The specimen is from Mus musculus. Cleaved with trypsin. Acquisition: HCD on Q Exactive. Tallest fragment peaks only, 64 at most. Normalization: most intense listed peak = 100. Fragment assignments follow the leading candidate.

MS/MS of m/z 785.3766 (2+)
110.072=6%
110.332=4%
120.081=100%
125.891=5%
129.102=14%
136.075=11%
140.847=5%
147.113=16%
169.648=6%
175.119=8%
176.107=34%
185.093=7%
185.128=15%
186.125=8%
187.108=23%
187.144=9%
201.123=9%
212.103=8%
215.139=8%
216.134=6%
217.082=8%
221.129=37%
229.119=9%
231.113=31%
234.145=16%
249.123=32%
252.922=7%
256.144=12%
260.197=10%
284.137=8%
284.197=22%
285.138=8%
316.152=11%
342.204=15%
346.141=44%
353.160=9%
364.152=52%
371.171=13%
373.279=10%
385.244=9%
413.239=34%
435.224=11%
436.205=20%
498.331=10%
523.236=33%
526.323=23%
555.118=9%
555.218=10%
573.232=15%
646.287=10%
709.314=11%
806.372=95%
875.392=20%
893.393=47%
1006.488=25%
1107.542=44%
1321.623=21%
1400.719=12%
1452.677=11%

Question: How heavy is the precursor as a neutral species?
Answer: Result 1568.739 Da; calc: (m/z − 1.00728) × 2.

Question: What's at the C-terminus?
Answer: K (lysine).

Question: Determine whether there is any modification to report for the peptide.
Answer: No, there is none to report.

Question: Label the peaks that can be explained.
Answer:
  147.11 y(1) +K
  234.15 y(2) +S
  436.21 y(4) +SD
  523.24 y(5) +S
  709.31 y(6) +W
  806.37 y(7) +P
  893.39 y(8) +S
  1006.49 y(9) +L
  1107.54 y(10) +T
  1321.62 y(12) +DV
  249.12 b(2) +FT
  364.15 b(3) +D
  129.10 y(1)-H2O
  216.13 y(2)-H2O
  875.39 y(8)-H2O
  231.11 b(2)-H2O
  346.14 b(3)-H2O
  221.13 a(2)
  185.09 int. SP
  187.14 int. TL-CO
  201.12 int. VT
  215.14 int. TL
  217.08 int. TD
  316.15 int. TDV
  353.16 int. SPW-H2O
  371.17 int. SPW
  573.23 int. PWSSD
  120.08 imm F

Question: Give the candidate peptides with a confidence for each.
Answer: FTDVTLSPWSSDSK
Confidence: 0.99